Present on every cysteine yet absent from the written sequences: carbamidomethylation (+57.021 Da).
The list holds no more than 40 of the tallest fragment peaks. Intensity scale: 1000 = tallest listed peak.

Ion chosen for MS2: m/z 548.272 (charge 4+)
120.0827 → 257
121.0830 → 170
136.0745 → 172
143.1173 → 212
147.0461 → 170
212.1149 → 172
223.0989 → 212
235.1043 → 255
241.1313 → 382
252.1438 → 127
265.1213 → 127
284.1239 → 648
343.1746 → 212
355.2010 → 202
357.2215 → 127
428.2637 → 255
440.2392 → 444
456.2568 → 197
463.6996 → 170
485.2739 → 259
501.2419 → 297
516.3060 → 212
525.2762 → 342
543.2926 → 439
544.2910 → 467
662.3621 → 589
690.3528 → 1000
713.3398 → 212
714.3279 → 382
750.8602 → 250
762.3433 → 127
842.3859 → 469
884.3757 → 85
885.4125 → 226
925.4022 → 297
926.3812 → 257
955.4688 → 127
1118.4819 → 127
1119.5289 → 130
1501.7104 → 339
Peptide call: REGLSFPADVYLEGTDQHR (prob. 0.99)
Mods: none
Intensity explained: 52%
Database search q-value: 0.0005
Stretches of unproven order: R1-G3, P7-Y11, G14-D16, Q17-R19
Identified fragments: 120.0827 imm. F | 136.0745 imm. Y | 212.1149 y3-NH3++ | 284.1239 PAD internal | 343.1746 b3 | 428.2637 a4 | 440.2392 y3 | 456.2568 b4 | 525.2762 b5-H2O | 543.2926 b5 | 662.3621 a6 | 690.3528 b6 | 713.3398 y6 | 750.8602 y13++ | 842.3859 y7 | 955.4688 y8

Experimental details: The sample comes from Arabidopsis thaliana. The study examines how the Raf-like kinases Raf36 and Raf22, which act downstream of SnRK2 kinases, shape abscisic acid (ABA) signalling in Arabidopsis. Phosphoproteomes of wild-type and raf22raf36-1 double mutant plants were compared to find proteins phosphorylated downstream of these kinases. Digestion enzyme: trypsin. Mass spectrometer: TripleTOF 5600.